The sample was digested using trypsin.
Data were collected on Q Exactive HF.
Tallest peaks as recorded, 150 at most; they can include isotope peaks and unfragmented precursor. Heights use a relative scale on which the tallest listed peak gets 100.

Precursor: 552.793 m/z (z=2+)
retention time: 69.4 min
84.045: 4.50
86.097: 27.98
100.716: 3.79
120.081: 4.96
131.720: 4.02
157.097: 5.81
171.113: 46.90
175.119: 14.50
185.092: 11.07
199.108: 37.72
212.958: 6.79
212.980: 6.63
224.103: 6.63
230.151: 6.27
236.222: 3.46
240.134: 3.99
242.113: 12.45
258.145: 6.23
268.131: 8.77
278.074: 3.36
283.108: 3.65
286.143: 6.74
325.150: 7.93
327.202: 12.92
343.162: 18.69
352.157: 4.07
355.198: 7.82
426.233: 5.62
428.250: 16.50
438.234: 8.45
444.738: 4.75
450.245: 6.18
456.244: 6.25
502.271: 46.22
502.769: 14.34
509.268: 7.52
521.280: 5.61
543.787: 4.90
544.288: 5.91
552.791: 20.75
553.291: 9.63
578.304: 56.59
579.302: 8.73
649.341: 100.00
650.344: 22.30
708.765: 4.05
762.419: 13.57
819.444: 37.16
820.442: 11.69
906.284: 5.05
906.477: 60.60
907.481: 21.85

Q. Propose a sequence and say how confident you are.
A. TPSGIAGAFQR
Estimated confidence: 0.99

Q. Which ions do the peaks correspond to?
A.
175.119 y1+
450.245 y3+
521.280 y4+
578.304 y5+
649.341 y6+
762.419 y7+
819.444 y8+
906.477 y9+
502.271 y10++
199.108 b2+
286.143 b3+
343.162 b4+
456.244 b5+
444.738 y9-H2O++
268.131 b3-H2O+
325.150 b4-H2O+
438.234 b5-H2O+
509.268 b6-H2O+
171.113 a2+
258.145 a3+
428.250 a5+
543.787 prec-H2O++
552.791 prec++
157.097 int PS-CO
185.092 int PS
224.103 int PSG-H2O
242.113 int PSG
355.198 int PSGI
426.233 int PSGIA
84.045 imm. Q-NH3
86.097 imm. L/I
120.081 imm. F
502.769 y10++ iso1
544.288 prec-H2O++ iso1
553.291 prec++ iso1
579.302 y5+ iso1
650.344 y6+ iso1
820.442 y8+ iso1
907.481 y9+ iso1

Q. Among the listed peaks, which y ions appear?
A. y1, y3, y4, y5, y6, y7, y8, y9 and y10.

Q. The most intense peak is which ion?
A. The peak at m/z 649.341 comes from y6+, that is, the last 6 residues (AGAFQR), charge 1+.

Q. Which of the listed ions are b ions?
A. b2, b3, b4 and b5.